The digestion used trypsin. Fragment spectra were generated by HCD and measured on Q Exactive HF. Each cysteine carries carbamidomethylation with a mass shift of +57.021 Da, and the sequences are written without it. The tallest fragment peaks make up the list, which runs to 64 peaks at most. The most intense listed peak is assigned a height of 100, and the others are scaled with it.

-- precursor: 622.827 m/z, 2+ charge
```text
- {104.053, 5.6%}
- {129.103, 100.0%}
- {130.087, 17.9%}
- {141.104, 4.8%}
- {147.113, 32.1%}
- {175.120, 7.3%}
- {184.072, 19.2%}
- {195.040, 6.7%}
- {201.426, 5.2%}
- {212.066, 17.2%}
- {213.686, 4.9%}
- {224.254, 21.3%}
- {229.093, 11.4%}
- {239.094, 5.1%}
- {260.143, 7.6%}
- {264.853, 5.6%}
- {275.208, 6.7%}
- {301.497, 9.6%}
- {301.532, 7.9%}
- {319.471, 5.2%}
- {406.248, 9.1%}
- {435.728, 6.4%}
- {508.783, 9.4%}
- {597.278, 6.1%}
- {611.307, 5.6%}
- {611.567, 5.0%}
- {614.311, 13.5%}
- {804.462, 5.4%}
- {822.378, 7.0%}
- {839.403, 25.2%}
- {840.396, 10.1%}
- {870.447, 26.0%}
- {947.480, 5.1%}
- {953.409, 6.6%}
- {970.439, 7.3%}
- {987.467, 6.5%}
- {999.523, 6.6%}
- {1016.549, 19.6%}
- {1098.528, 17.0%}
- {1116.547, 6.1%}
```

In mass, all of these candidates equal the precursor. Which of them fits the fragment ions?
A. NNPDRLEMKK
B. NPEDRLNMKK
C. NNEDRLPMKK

Best fit: A
Looking at matched b and y ions, we get 11 for A, 6 for B and 9 for C.

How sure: 99%
Fragment matches:
129.10,y1-H2O
147.11,y1
839.40,b7
1016.55,y8
130.09,y1-NH3
212.07,b2-NH3
1098.53,b9
614.31,precursor-NH3 2+
229.09,b2
508.78,y8 2+
406.25,y3
260.14,internal MK
970.44,b8
822.38,b7-NH3
275.21,y2
999.52,y8-NH3
953.41,b8-NH3
597.28,b5
104.05,imm. M
804.46,y6